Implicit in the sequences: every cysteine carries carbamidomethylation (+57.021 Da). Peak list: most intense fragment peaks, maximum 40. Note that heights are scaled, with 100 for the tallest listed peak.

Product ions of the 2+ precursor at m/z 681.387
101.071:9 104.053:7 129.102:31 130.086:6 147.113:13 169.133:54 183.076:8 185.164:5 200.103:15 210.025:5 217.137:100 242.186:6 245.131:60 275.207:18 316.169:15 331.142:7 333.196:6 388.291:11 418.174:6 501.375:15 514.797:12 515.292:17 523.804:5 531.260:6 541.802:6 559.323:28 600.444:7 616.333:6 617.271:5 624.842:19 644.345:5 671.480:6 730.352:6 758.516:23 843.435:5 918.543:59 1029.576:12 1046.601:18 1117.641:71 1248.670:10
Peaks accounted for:
101.071  immonium Q
104.053  immonium M
129.102  y1-18
130.086  y1-17
147.113  y1
200.103  int(AQ)
217.137  a2
242.186  int(LK)
245.131  b2
275.207  y2
316.169  b3
331.142  int(MAQ)
388.291  y3
418.174  int(CSAV)
501.375  y4
514.797  y9-18^2+
515.292  y9-17^2+
523.804  y9^2+
559.323  y10^2+
600.444  y5
616.333  y11-17^2+
624.842  y11^2+
671.480  y6
758.516  y7
918.543  y8
1029.576  y9-17
1046.601  y9
1117.641  y10
1248.670  y11
Candidate sequences: {"IMAQCSAVLLKK": "99%"}
Molecular formula: C59H108N16O16S2
Cleavages seen: 11 of 11
Observed mass: 1360.759 Da
Order not fixed by the main ion series: none

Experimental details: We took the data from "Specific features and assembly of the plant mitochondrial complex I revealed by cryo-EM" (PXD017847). The sample was sourced from Brassica oleracea var. botrytis. Structural study of plant mitochondrial complex I from cauliflower by cryo-electron microscopy, including the carbonic anhydrase domain and an assembly intermediate bound to GLDH. Shotgun proteomics of the purified complex I fraction was used to confirm its protein composition; a single run was deposited. Purified mitochondrial complex I fraction, trypsin digestion, nanoLC-ESI-MS/MS on a Q Exactive Plus, searched against Arabidopsis TAIR10 and Brassica UniProtKB databases, label-free quantification.